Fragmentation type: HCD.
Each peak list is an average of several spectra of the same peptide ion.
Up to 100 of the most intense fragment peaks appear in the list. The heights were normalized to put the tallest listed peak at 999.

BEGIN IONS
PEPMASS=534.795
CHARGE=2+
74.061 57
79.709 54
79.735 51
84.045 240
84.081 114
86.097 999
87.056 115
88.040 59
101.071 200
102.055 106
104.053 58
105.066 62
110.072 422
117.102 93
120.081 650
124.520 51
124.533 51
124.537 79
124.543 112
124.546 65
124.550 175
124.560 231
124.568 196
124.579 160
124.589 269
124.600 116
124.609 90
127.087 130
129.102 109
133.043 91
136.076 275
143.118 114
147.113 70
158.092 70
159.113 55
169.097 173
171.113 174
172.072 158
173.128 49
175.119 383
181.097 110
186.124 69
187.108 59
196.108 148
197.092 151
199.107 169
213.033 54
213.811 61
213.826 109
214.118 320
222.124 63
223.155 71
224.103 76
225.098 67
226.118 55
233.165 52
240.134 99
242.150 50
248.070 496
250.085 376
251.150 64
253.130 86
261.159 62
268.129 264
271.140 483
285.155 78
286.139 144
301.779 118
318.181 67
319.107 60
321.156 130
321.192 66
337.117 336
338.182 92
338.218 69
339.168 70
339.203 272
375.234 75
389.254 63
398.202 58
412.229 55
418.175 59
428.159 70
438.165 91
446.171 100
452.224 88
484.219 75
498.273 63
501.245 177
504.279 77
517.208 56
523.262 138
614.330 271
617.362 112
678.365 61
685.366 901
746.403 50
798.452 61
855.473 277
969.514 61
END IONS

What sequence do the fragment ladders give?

Precursor m/z 534.795, charge 2+, neutral mass 1067.575 Da.

y series, C-terminal residue first, counted from water plus a proton (19.018):
y1 175.119: +156.101 = R
y2 338.182: +163.063 = Y
y3 501.245: +163.063 = Y
y4 614.330: +113.085 = L/I
y5 685.366: +71.036 = A
y6 798.452: +113.086 = L/I
y7 855.473: +57.021 = G
y8 969.514: +114.041 = N
The whole peptide (MH+) lies 99.07 above the last y ion, matching V

For the b series, read from the N-terminus and start from a proton (1.007):
b2 214.118: +213.111 = a gap that may be G + R, or N + V (this step gives no order)
b3 271.140: +57.022 = G

Answer: the peptide is VNGIALYYR, with calculated mass 1067.576 Da. Caveat: nothing in these steps tells L from I.

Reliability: high, 99%
Ion assignments: 86.097 Imm-L/I; 87.056 Imm-N; 136.076 Imm-Y; 158.092 y1-17; 175.119 y1; 186.124 a2; 196.108 b2-18; 197.092 b2-17; 214.118 b2; 242.150 internal GIA; 253.130 b3-18; 271.140 b3; 285.155 internal NGI; 321.156 y2-17; 338.182 y2; 484.219 y3-17; 501.245 y3; 614.330 y4; 685.366 y5; 798.452 y6; 855.473 y7; 969.514 y8